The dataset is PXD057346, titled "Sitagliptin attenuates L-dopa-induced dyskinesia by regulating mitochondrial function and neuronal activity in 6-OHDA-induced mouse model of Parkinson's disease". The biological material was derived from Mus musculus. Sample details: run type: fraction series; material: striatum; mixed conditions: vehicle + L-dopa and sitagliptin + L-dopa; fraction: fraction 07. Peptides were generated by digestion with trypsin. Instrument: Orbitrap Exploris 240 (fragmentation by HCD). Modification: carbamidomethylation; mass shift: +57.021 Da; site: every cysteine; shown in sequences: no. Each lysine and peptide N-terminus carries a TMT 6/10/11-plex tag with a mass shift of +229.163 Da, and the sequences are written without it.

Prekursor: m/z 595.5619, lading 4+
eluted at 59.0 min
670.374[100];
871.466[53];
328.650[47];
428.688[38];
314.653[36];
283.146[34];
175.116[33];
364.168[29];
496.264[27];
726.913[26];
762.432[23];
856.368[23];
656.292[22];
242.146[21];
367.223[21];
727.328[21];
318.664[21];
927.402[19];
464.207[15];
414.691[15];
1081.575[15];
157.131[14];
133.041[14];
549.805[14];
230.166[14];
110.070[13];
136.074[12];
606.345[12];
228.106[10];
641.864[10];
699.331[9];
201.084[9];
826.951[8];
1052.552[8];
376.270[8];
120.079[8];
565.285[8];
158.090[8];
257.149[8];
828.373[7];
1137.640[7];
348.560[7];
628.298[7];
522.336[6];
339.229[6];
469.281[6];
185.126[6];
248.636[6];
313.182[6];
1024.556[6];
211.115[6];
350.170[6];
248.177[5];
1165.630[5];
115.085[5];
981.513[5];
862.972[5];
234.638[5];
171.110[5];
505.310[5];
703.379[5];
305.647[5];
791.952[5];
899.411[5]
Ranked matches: {"HECAEALGAIARPACLAALR": "confident"}
Molecular formula: C98[13C]4H172N31[15N]O29S2
Precursor error: -13.8 ppm
Backbone bonds with an ion: 13 of 19
Marked peaks:
670.374[100] y13^2;
871.466[53] y8;
328.650[47] b3^2;
428.688[38] b5^2;
314.653[36] n/a;
283.146[34] n/a;
175.116[33] y1;
364.168[29] b4^2;
496.264[27] b2;
726.913[26] y14^2;
762.432[23] y15^2;
856.368[23] b5;
656.292[22] b3;
242.146[21] int. ALG;
367.223[21] b1;
727.328[21] b4;
318.664[21] n/a;
927.402[19] b6;
464.207[15] b6^2;
414.691[15] n/a;
1081.575[15] y10-17;
157.131[14] int. AL-28;
133.041[14] imm(C(cam));
549.805[14] y10^2;
230.166[14] tag ion;
110.070[13] imm(H);
136.074[12] n/a;
606.345[12] y11^2;
228.106[10] n/a;
641.864[10] y12^2;
699.331[9] a4;
201.084[9] int. AE;
826.951[8] y16^2;
1052.552[8] n/a;
376.270[8] n/a;
120.079[8] n/a;
565.285[8] n/a;
158.090[8] y1-17;
257.149[8] n/a;
828.373[7] a5;
1137.640[7] n/a;
348.560[7] n/a;
628.298[7] a3;
522.336[6] n/a;
339.229[6] a1;
469.281[6] n/a;
185.126[6] int. AL;
248.636[6] b2^2;
313.182[6] int. ALGA;
1024.556[6] n/a;
211.115[6] n/a;
350.170[6] n/a;
248.177[5] n/a;
1165.630[5] n/a;
115.085[5] n/a;
981.513[5] n/a;
862.972[5] n/a;
234.638[5] n/a;
171.110[5] int. LG;
505.310[5] n/a;
703.379[5] y6;
305.647[5] n/a;
791.952[5] n/a;
899.411[5] a6